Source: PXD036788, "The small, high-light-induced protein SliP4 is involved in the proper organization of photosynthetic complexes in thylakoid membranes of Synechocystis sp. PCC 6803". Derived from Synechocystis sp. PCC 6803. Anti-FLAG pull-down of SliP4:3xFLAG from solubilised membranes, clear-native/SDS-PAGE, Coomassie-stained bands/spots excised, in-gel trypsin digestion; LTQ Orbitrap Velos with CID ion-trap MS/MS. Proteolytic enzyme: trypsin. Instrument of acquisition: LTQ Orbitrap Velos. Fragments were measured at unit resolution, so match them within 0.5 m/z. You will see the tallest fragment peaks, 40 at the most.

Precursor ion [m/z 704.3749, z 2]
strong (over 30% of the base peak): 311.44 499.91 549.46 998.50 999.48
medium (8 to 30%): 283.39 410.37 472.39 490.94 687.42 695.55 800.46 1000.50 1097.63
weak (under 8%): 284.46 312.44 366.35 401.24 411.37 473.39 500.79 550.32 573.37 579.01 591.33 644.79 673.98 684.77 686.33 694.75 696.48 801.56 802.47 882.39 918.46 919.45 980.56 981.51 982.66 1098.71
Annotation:
y6 800.46
y8 998.50
y8++ 499.91
y9 1097.63
y9++ 549.46
b3 410.37
b8 918.46
y3-H2O 472.39
y5-NH3 686.33
y8-H2O 980.56
y8-H2O++ 490.94
b5-NH3 591.33
b6-H2O 687.42
p-H2O++ 695.55
b3 isotope 411.37
y6 isotope 801.56
y8 isotope 999.48
y9 isotope 1098.71
Best match: FYVPTPNVW[Oxidation]LR [0.70]
Measured neutral mass: 1406.735 Da